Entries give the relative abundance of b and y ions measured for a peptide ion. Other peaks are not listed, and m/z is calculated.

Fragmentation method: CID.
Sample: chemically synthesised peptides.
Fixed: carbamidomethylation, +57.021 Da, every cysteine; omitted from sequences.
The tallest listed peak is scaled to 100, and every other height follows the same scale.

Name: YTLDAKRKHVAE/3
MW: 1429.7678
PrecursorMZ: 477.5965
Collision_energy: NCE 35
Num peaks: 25
148.060 1 y1
219.098 1 y2
265.118 8 b2
318.166 1 y3
370.214 1 y6++
378.202 1 b3
424.735 1 b7++
434.262 1 y7++
455.225 2 y4
469.780 6 y8++
488.782 2 b8++
493.229 1 b4
527.294 8 y9++
557.312 1 b9++
564.266 1 b5
583.320 1 y5
583.836 100 y10++
606.846 2 b10++
634.359 30 y11++
642.365 7 b11++
692.361 1 b6
739.421 1 y6
867.516 1 y7
938.553 1 y8
976.557 1 b8

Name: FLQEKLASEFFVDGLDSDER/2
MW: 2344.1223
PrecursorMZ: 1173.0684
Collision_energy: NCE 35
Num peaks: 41
389.218 4 b3
419.188 1 y3
506.221 22 y4
518.261 8 b4
597.314 1 b10++
621.247 9 y5
646.356 5 b5
650.296 1 y11++
670.848 1 b11++
714.818 1 y12++
720.382 1 b12++
734.332 3 y6
758.334 1 y13++
759.440 23 b6
791.353 100 y7
806.406 1 b14++
830.477 23 b7
906.380 38 y8
914.442 6 y16++
917.509 8 b8
920.462 1 b16++
978.963 4 y17++
1005.448 24 y9
1021.491 1 b18++
1046.552 17 b9
1152.517 36 y10
1193.620 8 b10
1299.585 40 y11
1340.688 12 b11
1428.628 18 y12
1439.757 16 b12
1515.660 46 y13
1554.784 50 b13
1586.697 48 y14
1611.805 2 b14
1699.781 26 y15
1724.889 5 b15
1827.876 4 y16
1839.916 14 b16
1926.948 1 b17
1956.919 2 y17

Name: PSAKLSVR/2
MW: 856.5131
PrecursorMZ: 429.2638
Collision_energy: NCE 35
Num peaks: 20
175.119 22 y1
185.092 15 b2
237.655 1 y4++
249.158 1 b5++
256.129 11 b3
274.187 5 y2
292.674 4 b6++
301.703 6 y5++
337.221 23 y6++
342.208 5 b7++
361.219 33 y3
380.737 80 y7++
384.224 21 b4
474.303 100 y4
497.308 10 b5
584.340 3 b6
602.398 33 y5
673.436 52 y6
683.409 14 b7
760.468 30 y7

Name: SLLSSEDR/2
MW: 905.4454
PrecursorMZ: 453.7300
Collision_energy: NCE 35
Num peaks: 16
175.119 1 y1
201.123 42 b2
290.146 3 y2
297.130 1 y5++
314.207 26 b3
353.672 20 y6++
401.239 10 b4
410.214 1 y7++
419.188 6 y3
488.271 2 b5
506.221 18 y4
593.253 69 y5
617.314 1 b6
706.337 100 y6
732.341 1 b7
819.421 1 y7

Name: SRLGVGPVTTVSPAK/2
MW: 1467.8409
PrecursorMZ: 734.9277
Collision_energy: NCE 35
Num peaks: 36
218.150 3 y2
244.140 4 b2
315.203 46 y3
334.198 2 b7++
352.203 1 y7++
357.224 4 b3
383.732 2 b8++
402.235 36 y4
414.246 16 b4
450.263 1 y9++
478.774 1 y10++
501.303 9 y5
513.314 12 b5
528.308 5 y11++
534.314 5 b11++
570.336 19 b6
577.830 9 b12++
602.351 9 y6
613.361 3 y13++
626.356 6 b13++
661.875 10 b14++
667.389 4 b7
691.412 4 y14++
703.398 33 y7
766.457 15 b8
802.467 1 y8
867.505 12 b9
899.520 8 y9
956.541 20 y10
968.552 15 b10
1055.609 4 y11
1067.621 54 b11
1112.631 5 y12
1154.653 100 b12
1225.715 9 y13
1322.743 33 b14

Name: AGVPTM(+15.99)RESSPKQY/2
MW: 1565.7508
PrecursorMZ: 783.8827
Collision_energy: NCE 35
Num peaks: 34
228.134 1 b3
310.140 8 y2
325.187 1 b4
365.189 1 b7++
419.701 1 y7++
426.235 1 b5
429.711 1 b8++
438.235 2 y3
473.227 1 b9++
497.751 2 y8++
516.743 2 b10++
535.287 21 y4
565.269 3 b11++
571.269 8 y9++
573.270 5 b6
622.320 5 y5
629.316 21 b12++
670.319 48 y11++
693.346 100 b13++
709.352 4 y6
719.853 8 y12++
729.371 2 b7
748.364 4 y13++
838.394 1 y7
858.414 7 b8
945.446 8 b9
994.495 3 y8
1032.478 41 b10
1129.531 1 b11
1141.531 1 y9
1242.578 1 y10
1257.626 37 b12
1339.631 6 y11
1385.684 1 b13

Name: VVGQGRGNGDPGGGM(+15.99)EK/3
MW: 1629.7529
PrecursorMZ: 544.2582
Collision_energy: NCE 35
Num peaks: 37
199.144 7 b2
212.099 1 y3++
256.166 1 b3
269.121 1 y5++
276.155 1 y2
299.177 1 b6++
346.158 19 y7++
384.224 1 b4
403.671 1 y8++
413.220 1 b9++
423.191 1 y3
432.182 1 y9++
441.246 1 b5
470.733 23 b10++
480.212 1 y4
489.203 1 y10++
517.714 1 y11++
519.260 1 b11++
537.234 1 y5
576.281 1 b13++
594.255 3 y6
597.347 1 b6
624.275 4 y13++
678.310 1 b15++
688.305 3 y14++
691.308 18 y7
716.815 100 y15++
766.350 6 y16++
768.411 1 b8
806.335 1 y8
825.433 1 b9
863.356 1 y9
940.460 8 b10
977.399 1 y10
1034.421 1 y11
1037.512 1 b11
1247.543 1 y13

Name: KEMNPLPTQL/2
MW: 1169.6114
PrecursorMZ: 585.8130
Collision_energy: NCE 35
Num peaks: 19
258.145 1 b2
260.160 5 y2
357.186 1 b6++
361.208 2 y3
389.185 5 b3
405.713 1 b7++
456.236 2 b8++
458.261 88 y4
503.228 23 b4
520.266 48 b9++
571.345 2 y5
600.281 1 b5
668.398 25 y6
713.365 100 b6
782.441 6 y7
810.418 3 b7
911.466 12 b8
913.481 1 y8
1039.524 4 b9

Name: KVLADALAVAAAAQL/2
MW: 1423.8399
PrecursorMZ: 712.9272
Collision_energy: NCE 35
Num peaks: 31
228.171 1 b2
260.160 12 y2
331.198 6 y3
341.255 3 b3
356.224 2 b7++
402.235 7 y4
412.292 4 b4
441.276 3 b9++
473.272 12 y5
476.795 5 b10++
512.313 19 b11++
527.319 14 b5
544.309 55 y6
547.832 37 b12++
583.351 38 b13++
598.356 11 b6
643.377 16 y7
647.380 53 b14++
782.477 23 b8
827.499 4 y9
881.545 100 b9
898.536 2 y10
952.583 25 b10
1013.563 2 y11
1023.620 25 b11
1084.600 4 y12
1094.657 25 b12
1165.694 42 b13
1197.684 3 y13
1293.753 1 b14
1296.752 1 y14

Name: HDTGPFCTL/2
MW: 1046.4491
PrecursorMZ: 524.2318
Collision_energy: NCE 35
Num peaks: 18
233.150 44 y2
253.093 2 b2
254.611 1 b5++
328.145 1 b6++
354.141 3 b3
393.180 41 y3
408.161 11 b7++
411.162 7 b4
458.685 91 b8++
508.215 4 b5
540.249 2 y4
637.301 9 y5
655.283 55 b6
694.323 5 y6
795.371 2 y7
815.314 100 b7
910.398 1 y8
916.362 46 b8

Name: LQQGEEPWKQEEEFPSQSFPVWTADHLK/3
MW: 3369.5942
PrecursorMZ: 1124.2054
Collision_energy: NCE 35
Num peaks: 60
370.208 1 b3
397.256 3 y3
427.230 4 b4
435.727 1 y7++
485.261 1 y8++
512.283 2 y4
533.788 3 y9++
556.273 3 b5
583.320 3 y5
607.322 2 y10++
650.838 3 y11++
677.325 2 b11++
684.367 13 y6
685.315 8 b6
714.867 3 y12++
741.847 4 b12++
758.383 3 y13++
782.368 3 b7
806.910 48 y14++
870.447 18 y7
879.902 10 b14++
880.444 30 y15++
928.429 8 b15++
968.447 5 b8
969.515 7 y8
1009.486 11 y17++
1035.974 8 b17++
1066.568 100 y9
1074.008 5 y18++
1079.490 13 b18++
1096.542 16 b9
1153.024 7 b19++
1201.550 3 b20++
1202.084 3 y20++
1213.636 24 y10
1224.601 5 b10
1251.085 4 b21++
1295.124 3 y21++
1300.668 32 y11
1344.124 37 b22++
1353.643 10 b11
1408.172 2 y23++
1428.727 7 y12
1430.167 5 b24++
1472.693 3 y24++
1482.686 12 b12
1487.680 2 b25++
1501.204 11 y25++
1515.759 8 y13
1556.210 4 b26++
1565.233 2 y26++
1611.729 16 b13
1612.752 50 b27++
1612.812 50 y14
1629.262 1 y27++
1758.797 41 b14
1759.880 24 y15
1855.850 1 b15
1888.923 3 y16
1942.882 1 b16

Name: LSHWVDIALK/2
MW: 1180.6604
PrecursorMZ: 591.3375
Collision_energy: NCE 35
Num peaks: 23
201.123 1 b2
260.197 2 y2
280.176 1 y5++
312.169 1 b5++
331.234 2 y3
338.182 7 b3
369.682 1 b6++
426.224 1 b7++
444.318 16 y4
491.279 100 y8++
518.285 1 b9++
524.262 7 b4
534.795 17 y9++
559.345 7 y5
623.330 3 b5
658.413 19 y6
738.357 12 b6
844.493 37 y7
851.441 3 b7
922.478 6 b8
981.552 3 y8
1035.562 5 b9
1068.584 1 y9

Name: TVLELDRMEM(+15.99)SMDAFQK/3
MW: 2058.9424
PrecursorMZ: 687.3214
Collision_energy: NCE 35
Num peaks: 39
201.123 3 b2
247.142 1 y4++
275.171 1 y2
314.207 3 b3
370.176 2 y6++
414.235 4 b7++
422.240 5 y3
443.250 5 b4
479.755 2 b8++
487.210 2 y8++
493.277 5 y4
544.276 9 b9++
556.334 10 b5
608.304 12 y5
617.251 4 y10++
661.310 7 b11++
671.361 9 b6
695.302 1 y11++
726.830 3 b12++
739.344 2 y6
752.815 7 y12++
809.357 7 y13++
819.862 5 b14++
826.376 12 y7
827.462 7 b7
873.878 19 y14++
893.396 4 b15++
930.420 100 y15++
957.426 13 b16++
958.503 6 b8
973.412 5 y8
979.955 1 y16++
1087.545 3 b9
1102.454 1 y9
1233.495 1 y10
1234.581 1 b10
1321.613 1 b11
1452.653 1 b12
1638.717 1 b14

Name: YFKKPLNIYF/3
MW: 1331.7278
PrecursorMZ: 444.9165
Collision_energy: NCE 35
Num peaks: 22
166.086 17 y1
220.121 1 b3++
284.168 1 b4++
311.139 4 b2
329.150 2 y2
389.237 1 b6++
439.234 1 b3
442.234 1 y3
446.258 1 b7++
502.800 4 b8++
511.805 1 y8++
556.277 1 y4
567.329 1 b4
584.332 100 b9++
664.382 1 b5
669.361 1 y5
766.413 1 y6
777.466 1 b6
891.509 1 b7
894.508 1 y7
1004.593 1 b8
1022.603 1 y8